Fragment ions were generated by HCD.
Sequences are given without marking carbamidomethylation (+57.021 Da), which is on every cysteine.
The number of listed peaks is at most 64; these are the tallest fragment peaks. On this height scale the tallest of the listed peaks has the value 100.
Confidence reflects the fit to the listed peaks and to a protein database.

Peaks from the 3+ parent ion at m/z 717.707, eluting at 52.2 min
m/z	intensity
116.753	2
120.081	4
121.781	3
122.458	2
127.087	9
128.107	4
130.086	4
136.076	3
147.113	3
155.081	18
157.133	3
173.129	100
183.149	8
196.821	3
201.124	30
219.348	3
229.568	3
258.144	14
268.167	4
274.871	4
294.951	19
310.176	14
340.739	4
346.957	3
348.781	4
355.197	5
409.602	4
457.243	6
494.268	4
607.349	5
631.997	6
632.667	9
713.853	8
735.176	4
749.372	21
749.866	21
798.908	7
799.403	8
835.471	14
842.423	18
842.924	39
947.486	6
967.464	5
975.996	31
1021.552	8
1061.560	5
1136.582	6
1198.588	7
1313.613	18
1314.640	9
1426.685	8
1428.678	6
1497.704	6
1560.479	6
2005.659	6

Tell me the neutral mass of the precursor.
Neutral mass: 2150.099 Da; formula: (m/z − 1.00728) × 3.

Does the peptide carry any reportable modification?
No, nothing to report.

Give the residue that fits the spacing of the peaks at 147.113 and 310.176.
The step is 163.063; tyrosine (Y) has residue mass 163.063 and matches it.

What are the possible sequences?
TVGPISVAIDAGHESFLFYK
Chance of being right: 0.99
Could also be: -

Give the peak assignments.
147.113 y1, 310.176 y2, 457.243 y3, 1198.588 y10, 1313.613 y11, 1426.685 y12, 713.853 y12^2+, 749.372 y13^2+, 798.908 y14^2+, 842.423 y15^2+, 947.486 y17^2+, 631.997 y17^3+, 975.996 y18^2+, 201.124 b2, 258.144 b3, 355.197 b4, 130.086 y1-17, 173.129 a2, 127.087 int(GP-28), 155.081 int(GP), 268.167 int(GPI), 120.081 F immonium, 136.076 Y immonium, 799.403 y14^2+ iso1